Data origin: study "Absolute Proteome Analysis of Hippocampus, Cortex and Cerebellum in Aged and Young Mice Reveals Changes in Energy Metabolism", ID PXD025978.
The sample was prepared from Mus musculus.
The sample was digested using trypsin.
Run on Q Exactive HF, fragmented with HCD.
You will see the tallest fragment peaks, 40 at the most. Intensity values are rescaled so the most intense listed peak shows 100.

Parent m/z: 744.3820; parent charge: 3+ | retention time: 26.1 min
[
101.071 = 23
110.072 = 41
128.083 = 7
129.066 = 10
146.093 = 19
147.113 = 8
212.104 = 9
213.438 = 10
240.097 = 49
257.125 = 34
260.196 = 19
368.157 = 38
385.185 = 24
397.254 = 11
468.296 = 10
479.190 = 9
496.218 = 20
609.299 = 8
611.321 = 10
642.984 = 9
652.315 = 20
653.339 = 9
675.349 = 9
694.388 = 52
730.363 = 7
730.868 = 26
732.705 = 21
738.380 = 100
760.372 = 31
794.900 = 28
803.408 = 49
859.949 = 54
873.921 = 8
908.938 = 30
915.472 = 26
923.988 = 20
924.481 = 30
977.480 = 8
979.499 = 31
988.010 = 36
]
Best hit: QQQQLQQQQQRDPEAHIK [99%]
Monoisotopic mass: 2230.1203 Da | Precursor error: +1.7 ppm | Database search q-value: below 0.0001 | Protein match: Misshapen-like kinase 1 (Mink1, Q9JM52) | Protein positions: 371-388 | Taxon: Mus musculus | Residues the ladder does not order: Q9-D12, P13-E14
Peak assignments: 147.113 (y1) | 260.196 (y2) | 397.254 (y3) | 468.296 (y4) | 694.388 (y6) | 611.321 (y10 2+) | 675.349 (y11 2+) | 803.408 (y13 2+) | 859.949 (y14 2+) | 923.988 (y15 2+) | 988.010 (y16 2+) | 257.125 (b2) | 385.185 (b3) | 730.868 (y12-NH3 2+) | 794.900 (y13-NH3 2+) | 915.472 (y15-NH3 2+) | 979.499 (y16-NH3 2+) | 240.097 (b2-NH3) | 368.157 (b3-NH3) | 496.218 (b4-NH3) | 609.299 (b5-NH3) | 760.372 (b12-H2O 2+) | 873.921 (b14-NH3 2+) | 908.938 (b15-H2O 2+) | 101.071 (a1) | 738.380 (precursor-H2O 3+) | 110.072 (H immonium) | 924.481 (y15 2+ iso1)